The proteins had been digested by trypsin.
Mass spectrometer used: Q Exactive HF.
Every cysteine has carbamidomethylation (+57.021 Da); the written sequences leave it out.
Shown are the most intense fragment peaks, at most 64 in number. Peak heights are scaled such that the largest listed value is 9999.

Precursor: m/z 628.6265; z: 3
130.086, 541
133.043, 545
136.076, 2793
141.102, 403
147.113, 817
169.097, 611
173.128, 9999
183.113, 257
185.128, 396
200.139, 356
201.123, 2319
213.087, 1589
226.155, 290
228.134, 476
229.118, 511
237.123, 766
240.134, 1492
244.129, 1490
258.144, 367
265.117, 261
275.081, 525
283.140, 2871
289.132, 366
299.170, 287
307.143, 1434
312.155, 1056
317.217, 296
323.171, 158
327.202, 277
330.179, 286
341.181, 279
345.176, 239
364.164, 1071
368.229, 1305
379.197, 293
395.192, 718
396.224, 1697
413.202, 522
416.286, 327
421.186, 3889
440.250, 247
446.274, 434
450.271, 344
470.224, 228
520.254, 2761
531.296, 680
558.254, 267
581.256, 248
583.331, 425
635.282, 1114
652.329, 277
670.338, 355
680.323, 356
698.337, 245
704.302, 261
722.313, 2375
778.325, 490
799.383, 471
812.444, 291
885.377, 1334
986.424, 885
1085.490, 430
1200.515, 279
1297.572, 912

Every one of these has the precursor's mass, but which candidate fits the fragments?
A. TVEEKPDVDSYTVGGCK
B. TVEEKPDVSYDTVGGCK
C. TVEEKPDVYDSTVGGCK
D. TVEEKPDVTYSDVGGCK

Best fit: D
Matched b and y ions per candidate: 11 for A, 11 for B, 11 for C and 14 for D.

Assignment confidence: 99%
Peak assignments:
130.086 y(1)-NH3
133.043 immonium C(cam)
136.076 immonium Y
147.113 y(1)
173.128 a(2)
183.113 b(2)-H2O
201.123 b(2)
213.087 int(PD)
226.155 int(KP)
229.118 int(VE)
237.123 int(TY-CO)
240.134 int(EK-H2O)
258.144 int(EK)
265.117 int(TY)
275.081 int(GGC)
289.132 y(2)-H2O
307.143 y(2)
312.155 b(3)-H2O
341.181 int(KPD)
364.164 y(3)
413.202 int(PDVT)
421.186 y(4)
440.250 int(KPDV)
470.224 int(EKPD)
520.254 y(5)
635.282 y(6)
704.302 y(7)-H2O
722.313 y(7)
799.383 b(7)
885.377 y(8)
986.424 y(9)
1085.490 y(10)
1200.515 y(11)
1297.572 y(12)